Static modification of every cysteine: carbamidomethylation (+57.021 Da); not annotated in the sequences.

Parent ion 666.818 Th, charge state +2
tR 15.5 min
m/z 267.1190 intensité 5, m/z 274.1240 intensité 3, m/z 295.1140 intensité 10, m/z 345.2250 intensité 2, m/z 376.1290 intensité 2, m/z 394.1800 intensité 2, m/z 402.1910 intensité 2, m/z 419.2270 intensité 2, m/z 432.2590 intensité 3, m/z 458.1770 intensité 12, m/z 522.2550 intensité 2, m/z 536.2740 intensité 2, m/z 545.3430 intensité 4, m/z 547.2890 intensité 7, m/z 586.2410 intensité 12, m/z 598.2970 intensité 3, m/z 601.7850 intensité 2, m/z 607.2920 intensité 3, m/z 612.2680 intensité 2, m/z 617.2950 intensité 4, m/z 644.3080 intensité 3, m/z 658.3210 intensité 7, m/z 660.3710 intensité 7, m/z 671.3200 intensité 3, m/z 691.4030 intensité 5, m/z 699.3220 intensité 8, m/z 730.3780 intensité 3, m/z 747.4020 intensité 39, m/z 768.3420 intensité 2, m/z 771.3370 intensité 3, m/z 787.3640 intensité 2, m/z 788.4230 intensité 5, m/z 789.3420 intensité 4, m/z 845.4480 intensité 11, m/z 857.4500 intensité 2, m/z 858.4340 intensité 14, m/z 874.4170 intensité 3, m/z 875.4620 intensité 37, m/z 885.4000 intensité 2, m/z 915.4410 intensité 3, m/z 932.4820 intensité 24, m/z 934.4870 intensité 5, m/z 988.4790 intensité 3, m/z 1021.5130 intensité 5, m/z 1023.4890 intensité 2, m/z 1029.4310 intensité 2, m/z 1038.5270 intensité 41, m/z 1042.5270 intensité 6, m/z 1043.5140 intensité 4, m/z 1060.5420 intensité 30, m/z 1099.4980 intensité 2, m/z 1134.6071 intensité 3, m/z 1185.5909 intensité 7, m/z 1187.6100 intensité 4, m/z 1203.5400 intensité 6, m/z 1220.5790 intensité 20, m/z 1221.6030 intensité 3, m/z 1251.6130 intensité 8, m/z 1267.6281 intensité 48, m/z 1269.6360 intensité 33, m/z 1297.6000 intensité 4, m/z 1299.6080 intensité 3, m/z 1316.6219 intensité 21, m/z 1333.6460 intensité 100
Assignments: y9 (1038.5270) | y7 (747.4020) | y8 (875.4620) | y8-17 (858.4340) | b3 (458.1770) | b4 (586.2410) | b2 (295.1140) | b5 (699.3220) | y10 (1185.5909) | y5 (547.2890) | a2 (267.1190) | y9-17 (1021.5130) | y6-17 (617.2950) | y7-17 (730.3780) | b9 (1099.4980) | b3-64 (394.1800) | b6-18 (768.3420) | y4 (419.2270) | y8-18 (857.4500)
Putative peptide: M[+15.9949]FYQLSQNASK
P(correct): 99%
Mods: oxidation on M1; Molecular formula: C58H89N15O19S; Protein match: Uncharacterized protein (AM587_10013894, W2LLH2); Organism: Phytophthora nicotianae; Residues whose order the peaks leave open: N8-A9, S10-K11
Likely also present: LCQSGQDLSGLR (2+, m/z 667.33): b2 (274.1240) | y3 (345.2250) | y4 (432.2590) | y5 (545.3430) | y6 (660.3710) | y8 (845.4480) | y9 (932.4820) | y10 (1060.5420) | y11 (1220.5790)

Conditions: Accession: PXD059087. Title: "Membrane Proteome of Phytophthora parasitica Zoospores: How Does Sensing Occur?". Sample organism: Phytophthora nicotianae. Sample details: material: zoospore flagella membrane fraction; time: zoospore stage; medium: V8 liquid medium, then 2% water agar for 7 days, zoospores released in water; extract: membrane-enriched (Mem-PER), SDS-PAGE gel band in-gel tryptic digest. Protein digestion was performed with trypsin. The experiment used timsTOF Pro as its mass spectrometer.